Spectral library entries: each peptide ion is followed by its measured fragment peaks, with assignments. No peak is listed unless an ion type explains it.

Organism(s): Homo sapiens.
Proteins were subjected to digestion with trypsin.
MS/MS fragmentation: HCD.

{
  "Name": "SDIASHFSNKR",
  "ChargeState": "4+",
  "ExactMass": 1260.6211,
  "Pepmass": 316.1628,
  "mz": [473.745,651.357,394.712,110.072,175.119,504.292,438.228,203.067,175.072,296.136,120.081,292.487],
  "rel": [100,84,67,40,39,38,36,15,12,12,9,8],
  "ion": ["y8(2+)","y5","y6(2+)","imm. H","y1","y4","y7(2+)","b2","a2","int ASH","imm. F","y7(3+)"]
}
Probability correct: 0.99